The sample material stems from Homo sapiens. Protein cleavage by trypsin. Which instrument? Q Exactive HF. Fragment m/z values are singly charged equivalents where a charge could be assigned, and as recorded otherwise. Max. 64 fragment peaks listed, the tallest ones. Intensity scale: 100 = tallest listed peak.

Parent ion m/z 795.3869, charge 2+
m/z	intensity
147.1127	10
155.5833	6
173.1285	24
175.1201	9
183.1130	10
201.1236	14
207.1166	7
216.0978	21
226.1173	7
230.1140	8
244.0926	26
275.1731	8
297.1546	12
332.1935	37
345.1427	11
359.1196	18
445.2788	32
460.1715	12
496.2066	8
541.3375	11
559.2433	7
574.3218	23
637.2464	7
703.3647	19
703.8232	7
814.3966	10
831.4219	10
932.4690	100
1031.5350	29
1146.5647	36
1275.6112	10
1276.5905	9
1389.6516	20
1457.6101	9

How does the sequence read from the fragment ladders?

Precursor neutral mass is 1588.759 Da (m/z 795.3869, charge state 2+).

y series, C-terminal residue first, counted from water plus a proton (19.018):
y1 147.1127: +128.0949 = K
y? 275.1731: +128.0604 = a gap that fits Q, or A + G (order open)
y? 332.1935: +57.0204 = G
y? 445.2788: +113.0853 = L/I
y? 574.3218: +129.0430 = E
y? 703.3647: +129.0429 = E
y? 831.4219: +128.0572 = Q
y? 932.4690: +101.0471 = T
y? 1031.5350: +99.0660 = V
y? 1146.5647: +115.0297 = D
y? 1275.6112: +129.0465 = E
y? 1389.6516: +114.0404 = N
Going from the last y ion to the whole peptide (MH+): 200.11 = a gap that fits L/I + S, or T + V (order open)

b series, N-terminal residue first, counted from a proton (1.007):
b2 201.1236: +200.1163 = a gap that fits L/I + S, or T + V (order open)
b? 559.2433: +358.1197 = unidentified residues

Partial sequence: <gap 200.1163>NEDVTQEELG<gap 128.0604>K. L is written for L/I.

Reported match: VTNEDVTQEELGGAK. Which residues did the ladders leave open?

The gap of 200.1163 is VT, calculated 200.116.
The gap of 128.0604 is GA, calculated 128.059.
Whole peptide: calculated 1588.758 Da, measured 1588.759.

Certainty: high
Peak assignments: 932.4690 y9+, 332.1935 y4+, 1146.5647 y11+, 445.2788 y5+, 1031.5350 y10+, 244.0926 int. NE, 173.1285 a2+, 574.3218 y6+, 216.0978 int. TN, 1389.6516 y13+, 703.3647 y7+, 359.1196 int. NED, 201.1236 b2+, 297.1546 b3-H2O+, 460.1715 int. TNED, 345.1427 int. TNE, 814.3966 y8-NH3+, 1275.6112 y12+, 183.1130 b2-H2O+, 147.1127 y1+, 831.4219 y8+, 275.1731 y3+, 230.1140 int. TQ, 559.2433 b5+